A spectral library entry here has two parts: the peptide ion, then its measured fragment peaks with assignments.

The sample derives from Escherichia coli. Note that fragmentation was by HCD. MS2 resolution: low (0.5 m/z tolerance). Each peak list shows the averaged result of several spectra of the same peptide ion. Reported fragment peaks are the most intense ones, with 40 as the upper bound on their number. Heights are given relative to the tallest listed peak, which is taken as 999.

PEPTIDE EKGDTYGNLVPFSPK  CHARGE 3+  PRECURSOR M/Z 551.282
(185.14 | 38)
(217.14 | 27)
(240.12 | 67) "b2-H2O"
(244.16 | 241) "y2"
(285.15 | 21)
(331.16 | 171) "y3"
(332.13 | 106)
(430.27 | 18)
(494.33 | 20)
(495.22 | 17)
(530.28 | 20) "b10-H2O^2"
(575.34 | 999) "y5"
(576.30 | 233) "y5+i"
(630.35 | 12)
(656.40 | 18)
(658.38 | 38)
(674.39 | 177) "y6"
(675.35 | 45) "y6+i"
(676.30 | 41)
(694.33 | 24) "b6"
(751.36 | 37) "b7"
(787.50 | 40) "y7"
(788.46 | 20) "y7+i"
(802.41 | 12)
(830.36 | 44)
(831.42 | 18)
(848.31 | 53) "b8-NH3"
(849.37 | 22) "b8-NH3+i"
(865.37 | 300) "b8"
(866.41 | 100) "b8+i"
(925.43 | 17)
(942.53 | 20)
(943.49 | 43)
(944.49 | 18)
(950.54 | 36)
(960.45 | 67) "b9-H2O"
(961.49 | 54)
(978.44 | 199) "b9"
(979.51 | 72) "b9+i"
(1077.64 | 16)
Probability correct: 99%

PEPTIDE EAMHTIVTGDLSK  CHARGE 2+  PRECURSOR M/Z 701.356
(129.24 | 85) "y1-H2O"
(147.07 | 189) "y1"
(173.08 | 105) "a2"
(201.53 | 126)
(204.07 | 186)
(216.07 | 82)
(234.05 | 86) "y2"
(301.12 | 83)
(302.15 | 80)
(315.21 | 148)
(347.27 | 147) "y3"
(391.11 | 92)
(412.77 | 108)
(487.18 | 98)
(526.81 | 228)
(534.47 | 148)
(535.66 | 330) "y10^2"
(552.12 | 114)
(569.83 | 174)
(601.49 | 97) "y11^2"
(605.35 | 89)
(619.73 | 124)
(635.77 | 122)
(647.44 | 87)
(668.76 | 87)
(683.40 | 265) "b6"
(690.86 | 100)
(692.41 | 999) "precursor-H2O^2"
(719.43 | 197) "y7"
(746.96 | 104)
(749.46 | 125)
(779.30 | 92)
(782.40 | 156) "b7"
(832.47 | 99) "y8"
(842.68 | 98)
(851.51 | 91)
(933.60 | 460) "y9"
(1037.25 | 84)
(1055.55 | 158) "b10"
(1070.63 | 99) "y10"
Probability correct: 99%

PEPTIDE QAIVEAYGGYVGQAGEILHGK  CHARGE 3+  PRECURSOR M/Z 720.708
(205.09 | 680)
(262.20 | 258)
(341.27 | 415) "y3"
(414.84 | 290)
(454.27 | 268) "y4"
(551.95 | 255)
(594.05 | 350)
(595.13 | 286)
(609.28 | 364)
(626.91 | 328)
(662.36 | 287)
(673.19 | 282)
(688.47 | 343)
(706.25 | 391)
(712.11 | 510)
(738.57 | 528)
(739.45 | 304)
(753.36 | 412) "y7"
(775.15 | 388) "y15^2"
(803.48 | 275)
(810.48 | 284) "y16^2"
(824.46 | 510) "y8"
(825.56 | 343) "y8+i"
(832.43 | 292) "b8"
(851.47 | 726)
(852.40 | 381)
(875.54 | 268)
(950.54 | 466)
(952.62 | 439) "y9"
(1009.59 | 999) "y10"
(1010.61 | 564) "y10+i"
(1034.51 | 371)
(1078.69 | 693)
(1079.65 | 409)
(1108.60 | 377) "y11"
(1165.56 | 656)
(1166.60 | 517)
(1236.71 | 539)
(1237.67 | 471)
(1386.77 | 283)
Probability correct: 99%